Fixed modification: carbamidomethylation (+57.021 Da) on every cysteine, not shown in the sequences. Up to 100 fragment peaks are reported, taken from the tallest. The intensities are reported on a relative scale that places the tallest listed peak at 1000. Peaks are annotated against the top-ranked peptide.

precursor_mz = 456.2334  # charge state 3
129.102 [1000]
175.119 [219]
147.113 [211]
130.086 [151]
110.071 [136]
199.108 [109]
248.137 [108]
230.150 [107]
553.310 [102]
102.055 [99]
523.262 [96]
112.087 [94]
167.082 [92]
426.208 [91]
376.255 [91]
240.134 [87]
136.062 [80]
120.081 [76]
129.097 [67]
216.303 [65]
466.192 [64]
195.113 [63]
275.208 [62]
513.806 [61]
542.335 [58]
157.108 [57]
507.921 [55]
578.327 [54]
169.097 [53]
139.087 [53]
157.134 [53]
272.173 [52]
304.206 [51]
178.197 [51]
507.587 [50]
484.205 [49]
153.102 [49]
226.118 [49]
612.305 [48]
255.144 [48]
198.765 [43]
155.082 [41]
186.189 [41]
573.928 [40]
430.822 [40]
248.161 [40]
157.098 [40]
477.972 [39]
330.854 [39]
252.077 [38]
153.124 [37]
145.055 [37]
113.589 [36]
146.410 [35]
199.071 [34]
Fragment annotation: none made
Assignment: no peptide assigned

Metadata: The sample was sourced from Homo sapiens. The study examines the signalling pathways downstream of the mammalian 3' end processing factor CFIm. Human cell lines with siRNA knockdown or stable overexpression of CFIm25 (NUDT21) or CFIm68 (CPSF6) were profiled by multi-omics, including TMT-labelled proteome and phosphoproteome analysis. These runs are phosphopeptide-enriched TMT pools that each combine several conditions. These spectra were measured on Q Exactive HF.